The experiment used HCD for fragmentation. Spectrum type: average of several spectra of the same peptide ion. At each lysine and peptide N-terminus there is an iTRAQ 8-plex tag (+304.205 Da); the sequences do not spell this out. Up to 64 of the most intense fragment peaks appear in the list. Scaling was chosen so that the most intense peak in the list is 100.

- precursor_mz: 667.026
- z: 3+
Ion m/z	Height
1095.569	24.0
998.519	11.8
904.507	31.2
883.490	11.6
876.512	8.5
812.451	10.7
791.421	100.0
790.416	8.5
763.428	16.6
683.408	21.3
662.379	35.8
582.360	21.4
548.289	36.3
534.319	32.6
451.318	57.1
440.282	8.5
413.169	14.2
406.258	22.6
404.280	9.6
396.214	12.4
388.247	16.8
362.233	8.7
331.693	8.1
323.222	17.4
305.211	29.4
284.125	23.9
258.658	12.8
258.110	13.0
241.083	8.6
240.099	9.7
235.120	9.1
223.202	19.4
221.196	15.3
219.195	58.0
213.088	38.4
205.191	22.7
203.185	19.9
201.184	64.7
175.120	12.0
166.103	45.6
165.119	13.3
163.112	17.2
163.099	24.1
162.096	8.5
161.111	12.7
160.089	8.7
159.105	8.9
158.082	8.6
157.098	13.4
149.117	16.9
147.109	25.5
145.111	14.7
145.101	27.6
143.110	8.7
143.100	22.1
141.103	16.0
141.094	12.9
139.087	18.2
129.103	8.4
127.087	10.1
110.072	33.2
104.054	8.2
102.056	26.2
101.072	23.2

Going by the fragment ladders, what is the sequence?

The 3+ precursor at m/z 667.026 corresponds to a neutral mass of 1998.056 Da.

With water plus a proton (19.018) as the starting point, the y ladder from the C-terminus reads:
y1 451.318: +432.300 = K(+304.21)
y2 582.360: +131.042 = M
y3 683.408: +101.048 = T
y4 812.451: +129.043 = E
y5 883.490: +71.039 = A
y6 998.519: +115.029 = maybe D
y7 1095.569: +97.050 = P
What is left from the last y ion to MH+: 903.49 = residues not identified by this step

b series (read from the N-terminus; start 1.007, a proton):
b1 406.258: +405.251 = T with the terminal +304.21
b2 534.319: +128.061 = Q
b3 662.379: +128.060 = Q
b4 791.421: +129.042 = E
b5 904.507: +113.086 = L/I

Reading, N- to C-terminus: TQQELP{115.029}AETMK (unresolved stretches are given as masses). L = Leu or Ile.

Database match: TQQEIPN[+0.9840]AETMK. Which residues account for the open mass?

115.029 = N[+0.9840] (calculated 115.027)
Total: 1998.055 Da calculated, 1998.056 Da from the precursor.

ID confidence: 99%
Fragment ions: 791.421 b4, 451.318 y1, 548.289 y7^2, 662.379 b3, 534.319 b2, 904.507 b5, 305.211 intact tag, 102.056 immonium E, 1095.569 y7, 284.125 int PN[+0.9840]A, 101.072 immonium Q, 406.258 b1, 582.360 y2, 683.408 y3, 763.428 a4, 413.169 int PN[+0.9840]AE, 998.519 y6, 883.490 y5, 812.451 y4, 876.512 a5, 104.054 immonium M